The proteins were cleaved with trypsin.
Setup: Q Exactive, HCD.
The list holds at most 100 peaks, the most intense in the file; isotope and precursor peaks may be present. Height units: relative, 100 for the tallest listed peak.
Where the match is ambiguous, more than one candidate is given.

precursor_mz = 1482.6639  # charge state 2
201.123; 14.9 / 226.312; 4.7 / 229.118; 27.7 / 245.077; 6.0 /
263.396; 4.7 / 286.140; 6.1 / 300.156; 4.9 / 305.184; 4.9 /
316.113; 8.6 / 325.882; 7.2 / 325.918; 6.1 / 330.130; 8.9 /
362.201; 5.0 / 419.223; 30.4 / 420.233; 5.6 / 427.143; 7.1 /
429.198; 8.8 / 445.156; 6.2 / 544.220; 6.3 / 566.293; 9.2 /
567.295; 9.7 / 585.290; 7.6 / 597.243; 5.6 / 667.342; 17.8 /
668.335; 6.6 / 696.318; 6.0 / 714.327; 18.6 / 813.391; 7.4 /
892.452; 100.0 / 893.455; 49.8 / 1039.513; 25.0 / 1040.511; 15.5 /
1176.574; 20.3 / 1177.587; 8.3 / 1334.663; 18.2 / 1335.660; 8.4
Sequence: EAEDVGVYYC[Carbamidomethyl]M[Oxidation]QQREYPYTFGGGTK
Est. probability: 90%
Chemical formula: C130H186N32O44S2 | Calculated mass: 2963.2742 Da | Precursor error: +13.2 ppm | Share of listed intensity explained: 22% | Cleavages seen: 8 of 24 | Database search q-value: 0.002 | Observed mass: 2963.313 Da | Specificity: one end was not made by the enzyme | Residues the ladder does not order: E1-E3, G6-Y18, G23-K25
Peak annotations:
* 305.18 = y(3)+
* 362.20 = y(4)+
* 419.22 = y(5)+
* 566.29 = y(6)+
* 667.34 = y(7)+
* 330.13 = b(3)+
* 445.16 = b(4)+
* 544.22 = b(5)+
* 813.39 = y(8)-NH3+
* 427.14 = b(4)-H2O+
* 316.11 = internal-AED